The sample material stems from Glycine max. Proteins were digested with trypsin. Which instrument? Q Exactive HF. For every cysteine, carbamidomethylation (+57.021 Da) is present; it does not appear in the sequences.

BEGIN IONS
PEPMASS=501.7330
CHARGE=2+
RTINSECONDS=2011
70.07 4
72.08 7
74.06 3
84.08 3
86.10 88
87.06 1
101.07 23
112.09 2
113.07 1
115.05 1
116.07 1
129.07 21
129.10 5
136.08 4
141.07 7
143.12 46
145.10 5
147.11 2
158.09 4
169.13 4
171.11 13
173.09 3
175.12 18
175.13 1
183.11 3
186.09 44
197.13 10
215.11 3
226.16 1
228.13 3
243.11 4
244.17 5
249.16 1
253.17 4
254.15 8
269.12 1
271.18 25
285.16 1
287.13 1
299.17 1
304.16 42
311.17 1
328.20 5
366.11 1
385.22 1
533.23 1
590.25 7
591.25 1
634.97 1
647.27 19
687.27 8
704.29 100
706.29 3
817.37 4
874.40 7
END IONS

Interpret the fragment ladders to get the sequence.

A neutral mass of 1001.451 Da follows from the precursor at m/z 501.7330 with charge 2+.

y ladder, read from the C-terminal end, beginning with water plus a proton (19.018):
y1 175.12: +156.10 = R
y2 304.16: +129.04 = E
y4 533.23: +229.07 = possibly D + N
y5 590.25: +57.02 = G
y6 647.27: +57.02 = G
y7 704.29: +57.02 = G
y9 874.40: +170.11 = possibly A + V, or G + L/I
From the last y ion to the whole peptide (MH+): 128.06 = possibly Q, or A + G

Take a proton (1.007) as the start and read the b series from the N-terminus:
b? 129.07: +128.06 = possibly Q, or A + G
b? 186.09: +57.02 = G
b? 299.17: +113.08 = L/I

Result: [128.06]GLGGG[229.07]ER, incomplete where a mass is shown. I and L are not distinguished.

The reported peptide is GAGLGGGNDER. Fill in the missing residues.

- GA: calculated 128.059, observed 128.06
- ND: calculated 229.070, observed 229.07
The peptide's calculated mass is 1001.453 Da.

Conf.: 0.99
Explained peaks: 86.10 is imm. L/I; 87.06 is imm. N; 101.07 is a2; 112.09 is imm. R-NH3; 115.05 is int(GG); 129.07 is b2; 143.12 is int(GL-CO); 158.09 is a3; 171.11 is int(GL); 175.12 is y1; 186.09 is b3; 228.13 is int(GLG); 271.18 is a4; 285.16 is int(GLGG); 287.13 is y2-NH3; 299.17 is b4; 304.16 is y2; 533.23 is y4; 590.25 is y5; 647.27 is y6; 687.27 is y7-NH3; 704.29 is y7; 874.40 is y9